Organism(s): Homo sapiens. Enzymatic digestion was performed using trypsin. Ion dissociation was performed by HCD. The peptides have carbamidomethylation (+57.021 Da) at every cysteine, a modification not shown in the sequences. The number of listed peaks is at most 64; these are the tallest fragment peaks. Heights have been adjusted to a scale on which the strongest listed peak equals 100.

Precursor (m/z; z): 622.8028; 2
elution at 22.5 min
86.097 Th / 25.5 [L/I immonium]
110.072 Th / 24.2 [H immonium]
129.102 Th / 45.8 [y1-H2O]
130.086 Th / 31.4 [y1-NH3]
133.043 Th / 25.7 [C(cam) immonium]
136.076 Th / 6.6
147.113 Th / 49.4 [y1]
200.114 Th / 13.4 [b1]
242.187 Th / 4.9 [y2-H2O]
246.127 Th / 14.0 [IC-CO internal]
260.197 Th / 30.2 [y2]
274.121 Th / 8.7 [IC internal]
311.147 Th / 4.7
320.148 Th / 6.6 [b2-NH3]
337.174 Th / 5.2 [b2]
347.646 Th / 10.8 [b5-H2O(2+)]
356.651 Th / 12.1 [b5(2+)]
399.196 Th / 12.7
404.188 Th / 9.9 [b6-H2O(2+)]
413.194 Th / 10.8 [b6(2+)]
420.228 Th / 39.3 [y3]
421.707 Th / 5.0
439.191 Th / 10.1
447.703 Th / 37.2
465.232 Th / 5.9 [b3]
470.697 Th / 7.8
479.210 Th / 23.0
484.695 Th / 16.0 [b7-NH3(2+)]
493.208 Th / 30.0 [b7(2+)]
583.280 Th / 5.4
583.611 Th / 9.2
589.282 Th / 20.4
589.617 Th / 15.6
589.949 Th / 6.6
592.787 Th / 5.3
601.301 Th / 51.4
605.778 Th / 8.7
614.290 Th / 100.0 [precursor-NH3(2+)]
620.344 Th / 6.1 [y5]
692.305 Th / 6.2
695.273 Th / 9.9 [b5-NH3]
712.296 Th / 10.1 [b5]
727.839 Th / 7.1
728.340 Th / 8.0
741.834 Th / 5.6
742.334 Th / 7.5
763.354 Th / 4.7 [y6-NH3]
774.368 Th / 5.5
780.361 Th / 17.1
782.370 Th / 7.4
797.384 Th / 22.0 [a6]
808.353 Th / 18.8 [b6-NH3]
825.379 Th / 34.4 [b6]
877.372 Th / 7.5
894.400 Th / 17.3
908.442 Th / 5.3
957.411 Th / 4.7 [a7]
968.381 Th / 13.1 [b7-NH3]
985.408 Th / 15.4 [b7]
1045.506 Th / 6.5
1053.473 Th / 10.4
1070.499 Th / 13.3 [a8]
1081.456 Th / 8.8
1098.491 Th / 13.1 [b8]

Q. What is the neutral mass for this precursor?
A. Result 1243.591 Da; calc: (m/z − 1.00728) × 2.

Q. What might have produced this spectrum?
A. (+43.01)-RHQCSICLK
How sure: 0.99
Lower-ranked matches: n/a

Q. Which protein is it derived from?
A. Zinc finger protein 579 (ZNF579, Q8NAF0), residues 269 to 277.

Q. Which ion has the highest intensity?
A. m/z 614.290 is precursor-NH3(2+): the whole peptide after loss of ammonia.

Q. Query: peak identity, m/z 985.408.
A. The peak at m/z 985.408 is the ion b7, which here means the first 7 residues (RHQCSIC), charge 1+.